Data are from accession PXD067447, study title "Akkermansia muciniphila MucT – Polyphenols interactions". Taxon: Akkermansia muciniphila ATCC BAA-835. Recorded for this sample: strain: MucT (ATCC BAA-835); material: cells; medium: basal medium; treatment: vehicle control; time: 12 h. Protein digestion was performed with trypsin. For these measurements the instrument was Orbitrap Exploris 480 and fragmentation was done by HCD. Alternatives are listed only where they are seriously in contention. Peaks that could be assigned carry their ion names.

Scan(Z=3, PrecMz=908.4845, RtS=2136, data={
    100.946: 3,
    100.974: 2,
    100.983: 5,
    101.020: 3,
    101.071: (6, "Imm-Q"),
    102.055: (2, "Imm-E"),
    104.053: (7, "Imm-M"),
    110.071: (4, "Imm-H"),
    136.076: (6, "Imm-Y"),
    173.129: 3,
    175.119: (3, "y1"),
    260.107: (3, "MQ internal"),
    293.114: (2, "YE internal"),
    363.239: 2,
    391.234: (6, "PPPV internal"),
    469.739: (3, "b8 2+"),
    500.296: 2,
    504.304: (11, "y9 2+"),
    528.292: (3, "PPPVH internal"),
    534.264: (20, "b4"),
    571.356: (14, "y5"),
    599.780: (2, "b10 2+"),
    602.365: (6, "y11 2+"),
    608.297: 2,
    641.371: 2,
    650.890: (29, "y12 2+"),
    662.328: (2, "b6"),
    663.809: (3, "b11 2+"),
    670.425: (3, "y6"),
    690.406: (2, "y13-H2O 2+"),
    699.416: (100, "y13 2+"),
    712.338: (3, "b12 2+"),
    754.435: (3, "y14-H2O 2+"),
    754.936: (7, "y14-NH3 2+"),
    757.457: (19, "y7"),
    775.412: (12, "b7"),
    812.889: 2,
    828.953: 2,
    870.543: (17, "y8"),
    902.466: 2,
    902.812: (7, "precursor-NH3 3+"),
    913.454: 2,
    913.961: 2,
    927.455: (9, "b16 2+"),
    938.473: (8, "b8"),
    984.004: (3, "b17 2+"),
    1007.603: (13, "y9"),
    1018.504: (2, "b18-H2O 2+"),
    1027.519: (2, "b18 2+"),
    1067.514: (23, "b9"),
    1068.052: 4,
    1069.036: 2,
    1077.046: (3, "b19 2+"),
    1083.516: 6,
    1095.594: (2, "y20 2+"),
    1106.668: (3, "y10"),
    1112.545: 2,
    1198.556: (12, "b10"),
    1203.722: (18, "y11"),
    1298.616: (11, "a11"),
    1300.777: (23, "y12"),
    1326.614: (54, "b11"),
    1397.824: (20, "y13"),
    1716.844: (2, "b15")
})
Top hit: YRVDGALYEMQPPPVHLSVPVISR
Est. probability: 0.99
Matched intensity: 92%
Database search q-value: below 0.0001
From protein: Type II secretion system protein E (Amuc_1585, B2ULL8)
Neutral mass: 2722.432 Da